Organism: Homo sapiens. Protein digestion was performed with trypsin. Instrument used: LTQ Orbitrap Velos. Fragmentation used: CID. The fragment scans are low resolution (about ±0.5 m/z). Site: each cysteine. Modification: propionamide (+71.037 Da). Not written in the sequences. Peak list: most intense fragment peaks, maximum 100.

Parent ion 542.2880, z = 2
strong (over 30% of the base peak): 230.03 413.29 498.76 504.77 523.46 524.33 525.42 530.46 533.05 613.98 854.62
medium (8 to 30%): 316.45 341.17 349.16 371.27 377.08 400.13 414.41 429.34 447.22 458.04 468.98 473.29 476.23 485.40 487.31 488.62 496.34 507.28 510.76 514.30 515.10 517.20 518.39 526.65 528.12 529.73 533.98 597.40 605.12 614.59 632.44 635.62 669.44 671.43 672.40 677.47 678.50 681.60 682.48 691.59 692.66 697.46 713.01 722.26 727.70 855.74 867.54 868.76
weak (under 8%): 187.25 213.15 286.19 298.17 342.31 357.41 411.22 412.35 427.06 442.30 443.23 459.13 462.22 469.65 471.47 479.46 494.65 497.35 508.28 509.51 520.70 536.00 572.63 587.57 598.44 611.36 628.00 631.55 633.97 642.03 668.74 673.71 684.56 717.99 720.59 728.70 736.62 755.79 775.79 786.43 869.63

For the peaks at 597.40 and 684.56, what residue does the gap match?
The distance between the peaks is 87.16, which fits the residue mass of serine (S), 87.03.

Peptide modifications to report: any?
No, nothing to report.

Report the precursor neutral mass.
The expression (m/z − 1.00728) × 2 evaluates to 1082.561 Da.

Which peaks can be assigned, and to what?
[(230.03, "y2"), (400.13, "y4"), (487.31, "y5"), (671.43, "y7"), (786.43, "y8"), (298.17, "b3"), (413.29, "b4"), (597.40, "b6"), (684.56, "b7"), (854.62, "b9"), (213.15, "y2-NH3"), (533.05, "prec-H2O^2"), (414.41, "b4+i"), (672.40, "y7+i"), (855.74, "b9+i")]

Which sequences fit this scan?
ALIDPSSGLPN
Match probability: 0.98

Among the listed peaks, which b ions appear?
b3, b4, b6, b7 and b9.

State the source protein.
Proteasome inhibitor PI31 subunit (PSMF1, Q92530), residues 220 to 230.

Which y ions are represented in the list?
y2, y4, y5, y7 and y8.

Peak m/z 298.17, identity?
The peak at m/z 298.17 belongs to b3, i.e. the first 3 residues (ALI), charge 1+.